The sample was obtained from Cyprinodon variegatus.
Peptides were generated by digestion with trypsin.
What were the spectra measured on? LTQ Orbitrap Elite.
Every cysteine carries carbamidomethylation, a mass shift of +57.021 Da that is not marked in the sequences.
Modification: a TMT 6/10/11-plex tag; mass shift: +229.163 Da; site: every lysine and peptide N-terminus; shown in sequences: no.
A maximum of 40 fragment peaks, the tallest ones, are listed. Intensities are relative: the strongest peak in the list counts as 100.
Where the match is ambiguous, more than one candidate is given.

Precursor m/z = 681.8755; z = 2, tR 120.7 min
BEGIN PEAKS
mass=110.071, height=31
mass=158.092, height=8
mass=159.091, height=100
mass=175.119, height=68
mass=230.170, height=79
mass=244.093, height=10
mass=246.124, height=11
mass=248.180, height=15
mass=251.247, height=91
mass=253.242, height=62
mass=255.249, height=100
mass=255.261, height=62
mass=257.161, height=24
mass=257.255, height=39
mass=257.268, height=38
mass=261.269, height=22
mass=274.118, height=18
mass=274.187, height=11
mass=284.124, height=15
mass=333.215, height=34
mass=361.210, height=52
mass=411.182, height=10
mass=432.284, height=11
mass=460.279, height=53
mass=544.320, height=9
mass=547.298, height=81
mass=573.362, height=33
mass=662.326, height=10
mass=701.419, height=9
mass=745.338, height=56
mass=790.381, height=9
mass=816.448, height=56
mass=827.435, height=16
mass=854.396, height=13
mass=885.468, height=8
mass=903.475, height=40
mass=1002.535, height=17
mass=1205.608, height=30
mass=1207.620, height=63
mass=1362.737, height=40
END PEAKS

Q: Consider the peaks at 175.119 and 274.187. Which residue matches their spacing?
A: The interval measures 99.068 and matches valine (V), residue mass 99.068.

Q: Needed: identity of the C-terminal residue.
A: Arginine, symbol R.

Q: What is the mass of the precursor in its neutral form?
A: The m/z less the proton mass (1.00728), all multiplied by 2, is 1361.736 Da.

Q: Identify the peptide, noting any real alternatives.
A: MVLQDSWVR, high, 99%

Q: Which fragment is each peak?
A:
y1 175.119
y2 274.187
y4 547.298
y5 662.326
y6 790.381
y8 1002.535
b1 361.210
b2 460.279
b3 573.362
b4 701.419
b5 816.448
b6 903.475
y1-NH3 158.092
y2-NH3 257.161
b6-H2O 885.468
a1 333.215
a2 432.284
precursor 1362.737
QD internal 244.093
SW-CO internal 246.124
SW internal 274.118
immonium W 159.091
whole tag 230.170

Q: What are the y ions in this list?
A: y1, y2, y4, y5, y6 and y8.